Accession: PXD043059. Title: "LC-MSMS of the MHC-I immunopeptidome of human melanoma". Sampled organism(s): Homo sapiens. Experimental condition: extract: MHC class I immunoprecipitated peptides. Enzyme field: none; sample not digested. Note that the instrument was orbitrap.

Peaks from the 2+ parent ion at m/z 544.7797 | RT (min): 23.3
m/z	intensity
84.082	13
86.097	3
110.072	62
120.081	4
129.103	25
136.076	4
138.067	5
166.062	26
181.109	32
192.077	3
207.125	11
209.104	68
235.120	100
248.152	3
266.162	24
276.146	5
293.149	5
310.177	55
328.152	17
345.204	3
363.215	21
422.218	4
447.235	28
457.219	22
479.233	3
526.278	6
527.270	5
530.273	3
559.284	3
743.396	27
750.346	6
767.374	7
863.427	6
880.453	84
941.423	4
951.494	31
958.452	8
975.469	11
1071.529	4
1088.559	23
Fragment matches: 530.273 [y4]; 743.396 [y6 +GR]; 880.453 [y7 +H]; 951.494 [y8 +A]; 209.104 [b2 +HA]; 559.284 [b5 +HGR]; 479.233 [b8^2 +HFN]; 863.427 [y7-NH3]; 328.152 [b3-H2O]; 181.109 [a2]; 86.097 [imm. L/I]; 110.072 [imm. H]; 120.081 [imm. F]
Assignment: HAHGRHFNL
Conf.: 99%
Modified residues: none
Molecular formula: C48H69N19O11
Calculated monoisotopic mass: 1087.5424 Da
Error: +2.3 ppm
Explained intensity: 44%
Protein: Disintegrin and metalloproteinase domain-containing protein 10 (ADAM10, O14672)
Residues: 65-73
Protein's organism: Homo sapiens
Stretches of unproven order: G4-R5, H6-N8